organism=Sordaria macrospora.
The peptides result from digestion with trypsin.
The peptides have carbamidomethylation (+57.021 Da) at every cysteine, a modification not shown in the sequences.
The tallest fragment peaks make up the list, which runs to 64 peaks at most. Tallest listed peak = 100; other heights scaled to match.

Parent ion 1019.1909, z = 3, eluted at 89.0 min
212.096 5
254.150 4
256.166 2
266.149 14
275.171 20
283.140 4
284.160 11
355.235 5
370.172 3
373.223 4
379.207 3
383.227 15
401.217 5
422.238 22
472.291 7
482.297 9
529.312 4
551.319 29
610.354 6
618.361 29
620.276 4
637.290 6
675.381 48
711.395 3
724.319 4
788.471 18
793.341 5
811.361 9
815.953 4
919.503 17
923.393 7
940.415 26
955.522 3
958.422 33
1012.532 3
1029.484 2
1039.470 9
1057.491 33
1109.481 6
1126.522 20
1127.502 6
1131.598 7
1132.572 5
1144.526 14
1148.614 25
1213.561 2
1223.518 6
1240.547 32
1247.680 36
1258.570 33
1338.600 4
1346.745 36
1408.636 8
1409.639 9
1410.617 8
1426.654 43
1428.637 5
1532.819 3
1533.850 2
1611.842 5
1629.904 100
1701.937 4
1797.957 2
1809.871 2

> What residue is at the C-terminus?
Glutamine, written Q.

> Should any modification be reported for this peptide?
No modifications to list.

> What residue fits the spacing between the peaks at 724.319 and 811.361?
The gap amounts to 87.042; the matching residue is serine (S) at residue mass 87.032.

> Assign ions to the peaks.
internal GPV at 254.150; internal PAP at 266.149; y2 at 275.171; internal NPA at 283.140; internal PSV at 284.160; internal SNPA at 370.172; b3 at 379.207; internal PSVV at 383.227; internal GPVF at 401.217; y3 at 422.238; internal PVFK at 472.291; internal PSVVV at 482.297; internal PAPSVV at 551.319; internal PSVVVQ at 610.354; y5 at 618.361; b5 at 637.290; y6 at 675.381; b6 at 724.319; y7 at 788.471; b7-H2O at 793.341; b7 at 811.361; y8 at 919.503; b8-H2O at 940.415; b8 at 958.422; b9-H2O at 1039.470; b9 at 1057.491; b10-H2O at 1126.522; b10-NH3 at 1127.502; y10-NH3 at 1131.598; b10 at 1144.526; y10 at 1148.614; b11-H2O at 1240.547; y11 at 1247.680; b11 at 1258.570; b12-NH3 at 1338.600; y12 at 1346.745; b13-H2O at 1408.636; b13-NH3 at 1409.639; b13 at 1426.654; y15 at 1629.904

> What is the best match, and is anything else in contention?
- QLHEESSFVSNPAPSVVVQTMLGPVFKQ | 0.99

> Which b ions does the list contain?
b3, b5, b6, b7, b8, b9, b10, b11 and b13.